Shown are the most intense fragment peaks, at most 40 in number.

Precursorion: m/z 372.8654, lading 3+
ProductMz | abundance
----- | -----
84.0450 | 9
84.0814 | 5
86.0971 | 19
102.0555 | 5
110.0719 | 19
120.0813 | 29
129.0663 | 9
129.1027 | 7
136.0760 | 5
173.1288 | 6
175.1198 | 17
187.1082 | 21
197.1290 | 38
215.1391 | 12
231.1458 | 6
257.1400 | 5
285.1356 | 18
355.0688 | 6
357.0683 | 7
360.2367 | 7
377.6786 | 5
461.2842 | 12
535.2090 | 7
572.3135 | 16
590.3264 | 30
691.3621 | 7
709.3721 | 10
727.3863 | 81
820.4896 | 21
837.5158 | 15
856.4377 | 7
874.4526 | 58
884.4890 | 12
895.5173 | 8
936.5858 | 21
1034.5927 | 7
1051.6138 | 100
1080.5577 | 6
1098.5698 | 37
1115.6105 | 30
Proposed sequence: EIFHETGKR (99%)
Modified residues: none | Chemical formula: C49H77N15O15 | Monoisotopic mass: 1115.5724 Da | Error: +1.8 ppm | Bonds covered: 6 of 8 | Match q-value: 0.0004 | Protein: WD repeat-containing protein 76 (WDR76, Q9H967) | Taxon: Homo sapiens | Order taken from the database: E1-I2, G7-K8
Peak annotations: 175.1198 y_1, 360.2367 y_3, 461.2842 y_4, 231.1458 y_4(2+), 590.3264 y_5, 727.3863 y_6, 874.4526 y_7, 572.3135 y_5-H2O, 709.3721 y_6-H2O, 856.4377 y_7-H2O, 102.0555 a_1, 215.1391 a_2, 257.1400 int. FH-CO, 285.1356 int. FH, 84.0450 immonium E-H2O, 84.0814 immonium K-NH3, 86.0971 immonium L/I, 110.0719 immonium H, 120.0813 immonium F

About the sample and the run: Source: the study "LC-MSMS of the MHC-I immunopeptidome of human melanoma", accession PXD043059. Sample species: Homo sapiens. Sample details: extract: MHC class I immunoprecipitated peptides. Measurement was carried out with no protease digestion. Acquisition instrument: orbitrap.